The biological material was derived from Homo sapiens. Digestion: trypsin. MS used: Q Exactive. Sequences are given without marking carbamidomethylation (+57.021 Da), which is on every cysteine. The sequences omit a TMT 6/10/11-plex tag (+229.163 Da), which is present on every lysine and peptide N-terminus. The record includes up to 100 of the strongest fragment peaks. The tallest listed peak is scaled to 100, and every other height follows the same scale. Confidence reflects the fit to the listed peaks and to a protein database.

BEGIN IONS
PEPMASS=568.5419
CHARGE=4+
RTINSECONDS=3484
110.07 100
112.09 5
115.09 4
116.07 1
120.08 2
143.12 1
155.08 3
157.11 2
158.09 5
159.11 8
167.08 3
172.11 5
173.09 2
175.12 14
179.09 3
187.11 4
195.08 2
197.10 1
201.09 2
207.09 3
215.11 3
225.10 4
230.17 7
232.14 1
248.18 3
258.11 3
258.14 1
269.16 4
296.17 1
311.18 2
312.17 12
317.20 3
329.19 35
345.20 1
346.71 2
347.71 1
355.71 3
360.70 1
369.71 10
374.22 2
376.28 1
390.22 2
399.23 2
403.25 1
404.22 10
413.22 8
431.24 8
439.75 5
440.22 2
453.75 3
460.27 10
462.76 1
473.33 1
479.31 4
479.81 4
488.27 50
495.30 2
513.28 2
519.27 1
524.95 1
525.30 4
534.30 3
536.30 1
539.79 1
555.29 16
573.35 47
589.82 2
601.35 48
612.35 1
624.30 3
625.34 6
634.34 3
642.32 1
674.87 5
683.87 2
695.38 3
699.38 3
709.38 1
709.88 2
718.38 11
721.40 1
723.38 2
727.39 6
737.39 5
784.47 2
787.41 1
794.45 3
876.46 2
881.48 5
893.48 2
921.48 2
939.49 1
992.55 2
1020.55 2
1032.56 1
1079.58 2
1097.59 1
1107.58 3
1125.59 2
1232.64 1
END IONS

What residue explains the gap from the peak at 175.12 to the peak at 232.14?
The residue matching the gap of 57.02 is glycine (G), residue mass 57.02.

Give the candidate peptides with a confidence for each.
SGGGLHSVAEGVRLS(+79.97)PEPGR
Probability: 95%

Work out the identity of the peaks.
175.12: y_1+
232.14: y_2+
329.19: y_3+
555.29: y_5+
317.20: b_1+
374.22: b_2+
431.24: b_3+
488.27: b_4+
601.35: b_5+
369.71: b_6++
413.22: b_7++
462.76: b_8++
157.11: y_1-H2O+
158.09: y_1-NH3+
215.11: y_2-NH3+
311.18: y_3-H2O+
312.17: y_3-NH3+
440.22: y_4-H2O+
624.30: y_6-H3PO4+
737.39: y_7-H3PO4+
525.30: y_10-H3PO4++
589.82: y_11-H3PO4++
625.34: y_12-H3PO4++
674.87: y_13-H3PO4++
718.38: y_14-H3PO4++
360.70: b_6-H2O++
404.22: b_7-H2O++
453.75: b_8-H2O++
709.88: b_13-H2O++
403.25: a_3+
460.27: a_4+
573.35: a_5+
155.08: int(PG)
159.11: int(SV-CO)
173.09: int(AE-CO)
187.11: int(SV)
197.10: int(HS-CO)
201.09: int(AE)
207.09: int(HS-H2O)
225.10: int(HS)
258.11: int(AEG)
258.14: int(SVA)
110.07: Imm-H
112.09: Imm-R-NH3
230.17: whole tag

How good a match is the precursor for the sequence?
The error is +0.6 ppm, given a calculated m/z of 568.5416.

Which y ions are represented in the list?
y1, y2, y3 and y5.

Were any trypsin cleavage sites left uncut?
It contains 1, located after R13.